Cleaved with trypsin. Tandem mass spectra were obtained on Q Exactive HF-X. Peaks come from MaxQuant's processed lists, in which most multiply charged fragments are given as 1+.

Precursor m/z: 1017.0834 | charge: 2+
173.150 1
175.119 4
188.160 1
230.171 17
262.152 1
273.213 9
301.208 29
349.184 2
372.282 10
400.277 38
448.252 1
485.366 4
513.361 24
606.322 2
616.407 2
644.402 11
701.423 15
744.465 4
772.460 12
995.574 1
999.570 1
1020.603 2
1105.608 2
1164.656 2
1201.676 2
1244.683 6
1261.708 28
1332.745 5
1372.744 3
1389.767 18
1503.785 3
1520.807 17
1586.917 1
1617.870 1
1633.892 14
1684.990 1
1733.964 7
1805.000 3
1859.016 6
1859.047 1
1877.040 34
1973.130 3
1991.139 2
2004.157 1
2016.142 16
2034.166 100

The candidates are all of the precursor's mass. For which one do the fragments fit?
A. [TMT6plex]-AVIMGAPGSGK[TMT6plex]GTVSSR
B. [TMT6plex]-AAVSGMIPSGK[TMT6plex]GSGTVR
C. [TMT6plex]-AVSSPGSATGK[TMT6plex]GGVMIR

[TMT6plex]-AVIMGAPGSGK[TMT6plex]GTVSSR (A).

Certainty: very strong
Peaks accounted for: b2 (400.277) | b1 (301.208) | y11 (1261.708) | b3 (513.361) | y13 (1389.767) | y14 (1520.807) | intact tag (230.171) | b5 (701.423) | y15 (1633.892) | b6 (772.460) | b4 (644.402) | a2 (372.282) | a1 (273.213) | y11-NH3 (1244.683) | y12 (1332.745) | y1 (175.119) | a6 (744.465) | a3 (485.366) | y14-NH3 (1503.785) | y13-NH3 (1372.744) | y6 (606.322) | y3 (349.184) | y8 (1020.603) | y10 (1164.656) | a4 (616.407) | y2 (262.152) | b14 (1684.990) | b16 (1859.047) | y4 (448.252)